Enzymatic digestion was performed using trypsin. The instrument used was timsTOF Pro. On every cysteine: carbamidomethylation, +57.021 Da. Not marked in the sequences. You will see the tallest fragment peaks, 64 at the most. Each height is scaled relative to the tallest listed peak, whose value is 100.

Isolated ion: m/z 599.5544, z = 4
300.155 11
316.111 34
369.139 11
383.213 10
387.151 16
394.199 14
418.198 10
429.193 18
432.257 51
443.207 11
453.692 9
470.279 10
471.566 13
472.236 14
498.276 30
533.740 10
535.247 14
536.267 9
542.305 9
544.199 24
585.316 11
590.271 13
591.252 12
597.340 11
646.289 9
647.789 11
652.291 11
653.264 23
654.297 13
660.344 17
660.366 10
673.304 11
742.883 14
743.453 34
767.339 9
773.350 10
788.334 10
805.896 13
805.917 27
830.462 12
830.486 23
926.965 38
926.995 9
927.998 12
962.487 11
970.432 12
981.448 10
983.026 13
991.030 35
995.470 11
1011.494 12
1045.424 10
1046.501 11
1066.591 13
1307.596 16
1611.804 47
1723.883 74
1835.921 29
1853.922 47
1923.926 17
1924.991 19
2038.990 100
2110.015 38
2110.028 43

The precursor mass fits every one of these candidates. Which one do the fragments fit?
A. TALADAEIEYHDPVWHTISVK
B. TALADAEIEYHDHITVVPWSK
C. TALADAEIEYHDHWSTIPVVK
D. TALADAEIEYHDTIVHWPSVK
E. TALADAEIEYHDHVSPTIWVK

TALADAEIEYHDHVSPTIWVK, choice E. Counting the matched b and y ions gives 9 for A, 9 for B, 10 for C, 9 for D and 12 for E.

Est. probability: 0.99
Ion assignments:
300.155: internal-LAD
387.151: internal-ADAE
432.257: y_3+
472.236: b_5+
597.340: internal-PTIWV
654.297: b_7-H2O+
743.453: y_6+
805.896: y_13++
830.486: y_7+
926.965: y_15++
962.487: y_16++
1011.494: y_17-NH3++
1046.501: y_18-H2O++
1066.591: y_9+
1723.883: y_14+
1835.921: y_15-NH3+
1923.926: y_16+
2038.990: y_17+
2110.028: y_18+